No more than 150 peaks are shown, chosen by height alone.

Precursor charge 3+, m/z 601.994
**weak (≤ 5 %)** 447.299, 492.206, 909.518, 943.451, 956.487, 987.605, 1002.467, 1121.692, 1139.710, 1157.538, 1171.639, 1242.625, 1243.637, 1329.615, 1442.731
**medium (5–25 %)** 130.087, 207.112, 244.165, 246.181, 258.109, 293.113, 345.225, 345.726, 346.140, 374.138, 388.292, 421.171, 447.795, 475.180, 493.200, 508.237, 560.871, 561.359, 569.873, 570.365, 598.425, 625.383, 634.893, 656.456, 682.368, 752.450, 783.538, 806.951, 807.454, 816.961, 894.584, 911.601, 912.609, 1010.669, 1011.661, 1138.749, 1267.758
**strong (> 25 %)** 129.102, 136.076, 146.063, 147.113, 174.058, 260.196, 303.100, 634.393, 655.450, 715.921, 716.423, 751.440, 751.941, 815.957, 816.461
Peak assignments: y1 +K = 147.113, y2 +L = 260.196, y3 +K = 388.292, y5 +PL = 598.425, y6 +G = 655.450, y7 +K = 783.538, y8 +Q = 911.601, y9 +V = 1010.669, y10(2+) +Q = 569.873, y11(2+) +E = 634.393, y12(2+) +Y = 715.921, y13(2+) +A = 751.440, y14(2+) +E = 815.957, b1 +[Acetyl]-M = 174.058, b2 +E = 303.100, b3 +A = 374.138, y1-H2O = 129.102, y1-NH3 = 130.087, y8-NH3 = 894.584, y8-NH3(2+) = 447.795, y10-NH3 = 1121.692, y10-NH3(2+) = 561.359, y11-H2O(2+) = 625.383, y14-H2O(2+) = 806.951, y14-NH3(2+) = 807.454, a1 = 146.063, a3 = 346.140, int EQ = 258.109, int YE = 293.113, int YEQ = 421.171, int AYEQ = 492.206, immonium Y = 136.076, y11(2+) 13C = 634.893, y6 13C = 656.456, y12(2+) 13C = 716.423, y13(2+) 13C = 751.941, y14(2+) 13C = 816.461, y14(2+) 13C2 = 816.961, y8 13C = 912.609
Leading candidate: [Acetyl]-MEAYEQVQKGPLKLK [near certain, 99%]
Formula: C81H134N20O24S | Measured neutral mass: 1802.960 Da | Residues the ladder does not order: P11-L12

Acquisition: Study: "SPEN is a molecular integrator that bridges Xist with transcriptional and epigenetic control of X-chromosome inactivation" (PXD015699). Taxonomy: Mus musculus. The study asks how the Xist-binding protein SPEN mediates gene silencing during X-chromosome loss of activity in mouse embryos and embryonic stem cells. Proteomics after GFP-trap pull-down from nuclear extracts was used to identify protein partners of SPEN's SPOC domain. The proteins underwent trypsin digestion. Instrument: Q Exactive HF-X, HCD.